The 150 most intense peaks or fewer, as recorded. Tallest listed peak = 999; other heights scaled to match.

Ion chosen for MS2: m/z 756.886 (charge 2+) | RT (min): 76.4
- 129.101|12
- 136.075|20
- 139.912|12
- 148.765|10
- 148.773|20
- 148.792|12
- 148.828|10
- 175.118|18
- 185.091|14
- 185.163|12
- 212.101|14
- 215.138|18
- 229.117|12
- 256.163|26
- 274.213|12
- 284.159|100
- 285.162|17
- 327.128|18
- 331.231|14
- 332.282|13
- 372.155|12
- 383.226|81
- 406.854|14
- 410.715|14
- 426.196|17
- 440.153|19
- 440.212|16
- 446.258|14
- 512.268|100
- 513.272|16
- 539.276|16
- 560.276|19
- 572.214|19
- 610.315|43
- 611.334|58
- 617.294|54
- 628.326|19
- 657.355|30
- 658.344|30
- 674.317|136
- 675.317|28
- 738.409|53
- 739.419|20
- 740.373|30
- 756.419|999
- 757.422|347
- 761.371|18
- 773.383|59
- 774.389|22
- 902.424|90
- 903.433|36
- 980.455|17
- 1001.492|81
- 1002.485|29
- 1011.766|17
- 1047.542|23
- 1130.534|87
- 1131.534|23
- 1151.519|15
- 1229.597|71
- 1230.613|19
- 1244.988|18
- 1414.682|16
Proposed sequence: (+42.01)-AAVVEVEVGGGAAGER 99%
Mods: acetylation on the N-terminus | Chemical formula: C63H105N19O24 | Bonds covered: 10 of 15 | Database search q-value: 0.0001 | From protein: E3 ubiquitin ligase RNF121 (RNF121, Q9H920) | Species: Homo sapiens | Precursor neutral mass: 1511.757 Da | Stretches of unproven order: A1-A2, G11-E15
Ion assignments: y1 175.118 | b2 185.091 | int(VE) 229.117 | a3 256.163 | b3 284.159 | b3 M+1 285.162 | b4 383.226 | b5 512.268 | b5 M+1 513.272 | y6 560.276 | b6 611.334 | y7 617.294 | y8 674.317 | y8 M+1 675.317 | b7 740.373 | y9 773.383 | y9 M+1 774.389 | y10 902.424 | y10 M+1 903.433 | y11 1001.492 | y12 1130.534 | y12 M+1 1131.534 | y13 1229.597

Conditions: This one is from Homo sapiens. Cleavage enzyme: trypsin. Fragmentation by HCD; spectra measured on Orbitrap Fusion Lumos.